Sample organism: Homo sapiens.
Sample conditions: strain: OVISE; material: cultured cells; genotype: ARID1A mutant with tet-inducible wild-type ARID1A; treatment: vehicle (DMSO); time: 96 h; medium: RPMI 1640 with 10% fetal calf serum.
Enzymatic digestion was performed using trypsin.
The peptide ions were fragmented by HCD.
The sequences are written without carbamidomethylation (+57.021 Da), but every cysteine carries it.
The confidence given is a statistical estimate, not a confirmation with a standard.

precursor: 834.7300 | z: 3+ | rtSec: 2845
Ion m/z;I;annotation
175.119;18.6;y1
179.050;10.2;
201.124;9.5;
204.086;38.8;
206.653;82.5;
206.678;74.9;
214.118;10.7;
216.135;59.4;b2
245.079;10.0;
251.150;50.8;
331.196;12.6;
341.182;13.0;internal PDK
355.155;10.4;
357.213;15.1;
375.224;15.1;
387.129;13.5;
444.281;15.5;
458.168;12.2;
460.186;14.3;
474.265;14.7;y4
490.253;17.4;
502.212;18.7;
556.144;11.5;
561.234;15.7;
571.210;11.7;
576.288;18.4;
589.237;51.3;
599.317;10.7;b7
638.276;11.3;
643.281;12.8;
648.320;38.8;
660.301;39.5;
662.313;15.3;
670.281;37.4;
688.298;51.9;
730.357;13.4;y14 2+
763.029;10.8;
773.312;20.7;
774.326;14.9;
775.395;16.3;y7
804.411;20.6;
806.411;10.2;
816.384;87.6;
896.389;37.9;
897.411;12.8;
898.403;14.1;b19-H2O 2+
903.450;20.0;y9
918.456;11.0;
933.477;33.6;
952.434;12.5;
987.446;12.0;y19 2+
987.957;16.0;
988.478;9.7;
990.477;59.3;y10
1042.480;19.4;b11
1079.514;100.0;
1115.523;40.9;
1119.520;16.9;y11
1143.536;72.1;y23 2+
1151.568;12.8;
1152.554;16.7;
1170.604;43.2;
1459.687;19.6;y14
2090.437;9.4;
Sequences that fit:
1. SKGPSAAGEQEPDKESGASVDEVAR picked at isotope +1 [0.90]
Modifications: none | Chemical formula: C101H165N31O43 | Theoretical neutral mass: 2500.1678 Da | Backbone bonds with an ion: 10 of 24 | Protein: Methionine aminopeptidase 2 (METAP2, P50579) | Position in protein: 45-69 | Protein's organism: Homo sapiens